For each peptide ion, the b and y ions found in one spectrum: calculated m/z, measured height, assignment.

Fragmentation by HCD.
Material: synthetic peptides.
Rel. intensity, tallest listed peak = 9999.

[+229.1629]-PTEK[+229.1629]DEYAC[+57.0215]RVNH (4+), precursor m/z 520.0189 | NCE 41
(156.077, 7597) = y_1
(270.120, 1000) = y_2
(369.188, 600) = y_3
(428.271, 1300) = b_2
(457.789, 1899) = b_4 2+
(515.303, 9999) = b_5 2+
(557.313, 1400) = b_3
(570.296, 2400) = b_10 3+
(579.824, 7900) = b_6 2+
(641.333, 4599) = b_12 3+
(661.356, 1800) = b_7 2+
(685.320, 1400) = y_5
(696.874, 1700) = b_8 2+
(756.357, 2600) = y_6
(776.890, 700) = b_9 2+
(919.420, 1300) = y_7

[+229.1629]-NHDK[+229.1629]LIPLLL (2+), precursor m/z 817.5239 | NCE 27
(245.186, 200) = y_2
(344.213, 200) = b_1
(455.323, 1899) = y_4
(481.272, 200) = b_2
(533.824, 900) = b_5 2+
(568.407, 100) = y_5
(590.366, 9999) = b_6 2+
(596.299, 900) = b_3
(638.893, 500) = b_7 2+
(695.435, 3300) = b_8 2+
(751.977, 5097) = b_9 2+
(1038.749, 400) = y_7
(1066.641, 200) = b_5
(1179.725, 1700) = b_6

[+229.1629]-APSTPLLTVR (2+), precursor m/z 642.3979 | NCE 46
(175.119, 9999) = y_1
(274.187, 1500) = y_2
(301.207, 8798) = b_1
(375.235, 1400) = y_3
(398.260, 700) = b_2
(485.292, 2300) = b_3
(488.319, 1100) = y_4
(586.340, 9301) = b_4
(601.403, 400) = y_5
(683.393, 200) = b_5
(698.456, 2199) = y_6
(796.477, 3100) = b_6
(799.504, 300) = y_7
(886.536, 500) = y_8
(909.561, 400) = b_7
(983.588, 2099) = y_9
(1010.608, 300) = b_8

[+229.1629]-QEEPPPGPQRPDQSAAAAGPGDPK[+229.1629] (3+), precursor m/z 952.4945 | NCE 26
(358.229, 200) = b_1
(473.328, 7597) = y_2
(487.271, 400) = b_2
(616.314, 1600) = b_3
(673.357, 300) = b_10 2+
(713.367, 200) = b_4
(742.430, 200) = y_5
(779.397, 2099) = b_12 2+
(799.451, 400) = y_6
(870.488, 200) = y_7
(922.460, 100) = b_15 2+
(941.525, 100) = y_8
(957.979, 300) = b_16 2+
(993.498, 500) = b_17 2+
(1023.532, 100) = y_19 2+
(1029.016, 700) = b_18 2+
(1057.527, 600) = b_19 2+
(1072.058, 200) = y_20 2+
(1120.585, 1899) = y_21 2+
(1134.564, 100) = b_21 2+
(1185.106, 300) = y_22 2+
(1192.077, 9999) = b_22 2+
(1249.627, 200) = y_23 2+
(1298.690, 500) = y_12

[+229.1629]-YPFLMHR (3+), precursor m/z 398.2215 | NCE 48
(156.593, 200) = y_2 2+
(175.119, 3899) = y_1
(312.178, 1100) = y_2
(393.234, 9999) = b_1
(443.218, 1000) = y_3
(490.286, 800) = b_2
(556.302, 300) = y_4
(637.355, 300) = b_3